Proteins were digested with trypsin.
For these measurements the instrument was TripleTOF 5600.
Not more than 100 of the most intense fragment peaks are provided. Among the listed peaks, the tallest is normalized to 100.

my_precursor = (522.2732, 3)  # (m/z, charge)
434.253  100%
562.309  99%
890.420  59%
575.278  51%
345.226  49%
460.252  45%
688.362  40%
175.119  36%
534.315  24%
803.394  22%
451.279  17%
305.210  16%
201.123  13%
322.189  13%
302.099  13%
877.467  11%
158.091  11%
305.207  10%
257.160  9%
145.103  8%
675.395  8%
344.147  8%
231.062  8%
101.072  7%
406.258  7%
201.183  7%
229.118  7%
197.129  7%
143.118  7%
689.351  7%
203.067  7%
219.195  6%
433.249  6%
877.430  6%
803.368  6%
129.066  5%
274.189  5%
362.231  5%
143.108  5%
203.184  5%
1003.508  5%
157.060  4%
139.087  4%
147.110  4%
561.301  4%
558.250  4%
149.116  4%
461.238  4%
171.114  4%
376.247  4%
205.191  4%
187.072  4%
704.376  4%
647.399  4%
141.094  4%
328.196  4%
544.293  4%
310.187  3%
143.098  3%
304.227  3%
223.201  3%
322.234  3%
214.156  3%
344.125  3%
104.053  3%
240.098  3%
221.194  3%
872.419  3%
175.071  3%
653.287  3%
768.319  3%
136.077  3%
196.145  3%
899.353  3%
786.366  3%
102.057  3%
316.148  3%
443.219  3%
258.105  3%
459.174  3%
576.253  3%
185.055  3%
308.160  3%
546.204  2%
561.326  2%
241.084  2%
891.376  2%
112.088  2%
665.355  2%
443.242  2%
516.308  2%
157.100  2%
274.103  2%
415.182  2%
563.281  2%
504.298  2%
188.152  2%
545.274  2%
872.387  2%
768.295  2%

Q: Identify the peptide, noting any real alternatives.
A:
1) (+304.21)-EQISDIDDAVR | 99%

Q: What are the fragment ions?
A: 434.253 b1, 562.309 b2, 890.420 y8, 575.278 y5, 345.226 y3, 460.252 y4, 688.362 y6, 175.119 y1, 534.315 a2, 803.394 y7, 201.123 int(IS), 302.099 int(DDA), 877.467 b5, 158.091 y1-NH3, 257.160 y2-NH3, 675.395 b3, 344.147 int(DID), 231.062 int(DD), 101.072 Q immonium, 406.258 a1, 229.118 int(DI), 143.118 int(AV-CO), 203.067 int(SD), 274.189 y2, 1003.508 y9, 558.250 y5-NH3, 171.114 int(AV), 187.072 int(DA), 647.399 a3, 328.196 y3-NH3, 872.419 y8-H2O, 175.071 int(SD-CO), 786.366 y7-NH3, 102.057 E immonium, 443.219 y4-NH3, 459.174 int(DIDD), 185.055 int(SD-H2O), 112.088 R-NH3 immonium, 415.182 int(IDDA)

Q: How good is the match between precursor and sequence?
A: Error in ppm: -4.4 (calculated m/z 522.2755).

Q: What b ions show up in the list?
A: b1, b2, b3 and b5.

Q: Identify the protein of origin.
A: Activated RNA polymerase II transcriptional coactivator p15 (FBXO28, A0ABI7YI93), residues 301 to 311.